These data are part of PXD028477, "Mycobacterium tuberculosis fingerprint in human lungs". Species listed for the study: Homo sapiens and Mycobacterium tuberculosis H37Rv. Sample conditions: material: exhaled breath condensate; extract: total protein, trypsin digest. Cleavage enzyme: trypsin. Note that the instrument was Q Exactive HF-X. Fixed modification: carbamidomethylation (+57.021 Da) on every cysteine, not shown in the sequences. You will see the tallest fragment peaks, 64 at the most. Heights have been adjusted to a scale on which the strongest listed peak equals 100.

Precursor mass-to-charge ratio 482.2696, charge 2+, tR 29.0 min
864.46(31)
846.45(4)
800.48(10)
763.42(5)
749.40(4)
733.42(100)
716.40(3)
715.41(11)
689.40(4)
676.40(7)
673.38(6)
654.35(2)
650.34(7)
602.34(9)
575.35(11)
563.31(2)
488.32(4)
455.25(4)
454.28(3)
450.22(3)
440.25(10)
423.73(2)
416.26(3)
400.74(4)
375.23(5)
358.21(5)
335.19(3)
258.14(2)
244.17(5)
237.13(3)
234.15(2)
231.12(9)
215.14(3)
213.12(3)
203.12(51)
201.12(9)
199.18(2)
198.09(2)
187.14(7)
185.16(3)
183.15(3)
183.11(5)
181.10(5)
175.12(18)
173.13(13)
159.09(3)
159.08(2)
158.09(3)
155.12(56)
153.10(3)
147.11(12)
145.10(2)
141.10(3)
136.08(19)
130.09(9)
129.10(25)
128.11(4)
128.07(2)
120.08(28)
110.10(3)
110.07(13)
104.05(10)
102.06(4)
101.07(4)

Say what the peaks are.
y1 +R 175.12
y3 +TV 375.23
y4 +L 488.32
y5 +S 575.35
y6 +T 676.40
y7 +G 733.42
y8 +M 864.46
b2 +VM 231.12
y1-17 158.09
y3-17 358.21
y7-18 715.41
y7-17 716.40
y8-18 846.45
y8-18^2+ 423.73
a2 203.12
int(GT) 159.08
int(SL-28) 173.13
int(SL-18) 183.11
int(LT-28) 187.14
int(SL) 201.12
int(LT) 215.14
imm(M) 104.05

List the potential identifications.
VMGTSLTVR, almost certain

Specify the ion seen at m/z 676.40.
The peak at m/z 676.40 is y6: the last 6 residues (TSLTVR), charge 1+.